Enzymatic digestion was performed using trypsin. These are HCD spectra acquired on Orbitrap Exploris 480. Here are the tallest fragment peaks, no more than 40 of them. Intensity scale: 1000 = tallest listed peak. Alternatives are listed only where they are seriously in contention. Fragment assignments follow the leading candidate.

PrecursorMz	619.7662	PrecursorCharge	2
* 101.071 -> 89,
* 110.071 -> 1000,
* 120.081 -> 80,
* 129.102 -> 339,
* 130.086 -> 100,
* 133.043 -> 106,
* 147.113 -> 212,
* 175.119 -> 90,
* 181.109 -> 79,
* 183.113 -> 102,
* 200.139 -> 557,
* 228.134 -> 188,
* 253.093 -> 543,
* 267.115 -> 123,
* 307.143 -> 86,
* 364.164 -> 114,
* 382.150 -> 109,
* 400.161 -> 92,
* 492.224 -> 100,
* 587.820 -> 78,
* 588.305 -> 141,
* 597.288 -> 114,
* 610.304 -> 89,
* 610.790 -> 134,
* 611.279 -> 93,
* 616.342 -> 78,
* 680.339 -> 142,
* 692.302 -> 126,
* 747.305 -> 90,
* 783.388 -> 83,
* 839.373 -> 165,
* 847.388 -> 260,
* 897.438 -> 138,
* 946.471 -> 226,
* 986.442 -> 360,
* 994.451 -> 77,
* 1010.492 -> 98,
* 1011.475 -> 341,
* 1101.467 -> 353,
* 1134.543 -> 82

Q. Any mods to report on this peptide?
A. Yes, it has carbamidomethylation on C9.

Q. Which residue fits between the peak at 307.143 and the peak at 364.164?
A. With a residue mass of 57.021, glycine (G) matches the gap of 57.021.

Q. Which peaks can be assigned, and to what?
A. immonium Q 101.071 | immonium H 110.071 | immonium F 120.081 | y1-H2O 129.102 | y1-NH3 130.086 | immonium C(cam) 133.043 | y1 147.113 | b2 253.093 | y2 307.143 | y3 364.164 | b3-H2O 382.150 | b3 400.161 | y4 492.224 | y6 692.302 | b6 747.305 | y7 839.373 | y8 986.442 | y9 1101.467

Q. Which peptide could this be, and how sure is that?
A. HDFFAEQGC[Carbamidomethyl]K
Certainty: 0.99

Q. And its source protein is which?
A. Uronate isomerase (uxaC_2, A0A6N2TV69, Bacteroides intestinalis), residues 226 to 235; it is shared, with other genes numbering 1.

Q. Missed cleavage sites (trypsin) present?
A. None present.

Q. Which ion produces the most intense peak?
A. The peak at m/z 110.071 belongs to immonium H, i.e. the immonium ion of histidine.